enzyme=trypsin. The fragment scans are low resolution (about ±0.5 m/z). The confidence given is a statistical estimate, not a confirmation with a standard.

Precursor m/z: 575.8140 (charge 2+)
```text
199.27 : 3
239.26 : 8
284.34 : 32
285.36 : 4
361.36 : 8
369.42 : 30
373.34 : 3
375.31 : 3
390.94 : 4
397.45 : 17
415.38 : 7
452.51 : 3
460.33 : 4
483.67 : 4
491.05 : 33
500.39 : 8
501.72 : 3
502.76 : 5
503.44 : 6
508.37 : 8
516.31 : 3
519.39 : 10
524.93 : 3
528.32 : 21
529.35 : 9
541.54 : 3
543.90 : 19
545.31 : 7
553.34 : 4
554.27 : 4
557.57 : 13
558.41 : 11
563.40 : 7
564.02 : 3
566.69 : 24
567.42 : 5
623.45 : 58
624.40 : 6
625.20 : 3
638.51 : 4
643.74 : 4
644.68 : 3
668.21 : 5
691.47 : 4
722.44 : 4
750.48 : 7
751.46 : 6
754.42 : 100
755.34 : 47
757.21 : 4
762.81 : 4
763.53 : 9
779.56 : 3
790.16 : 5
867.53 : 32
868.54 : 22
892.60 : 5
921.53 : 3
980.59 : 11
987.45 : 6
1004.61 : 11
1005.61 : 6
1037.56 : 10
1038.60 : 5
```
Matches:
1. LGLLMDM(+15.99)TLK [99%]
Formula: C50H91N11O15S2 | Calculated monoisotopic mass: 1149.6138 Da | Explained intensity: 70% | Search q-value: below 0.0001 | Order not fixed by the main ion series: T8-L9
Fragment assignments:
284.34  b3
361.36  y3
369.42  a4
397.45  b4
491.05  y8++
500.39  a5
508.37  y4
519.39  y9++
528.32  b5
529.35  b5 iso1
566.69  precursor-H2O++
623.45  y5
624.40  y5 iso1
754.42  y6
755.34  y6 iso1
867.53  y7
868.54  y7 iso1
980.59  y8
1004.61  b9
1005.61  b9 iso1
1037.56  y9
1038.60  y9 iso1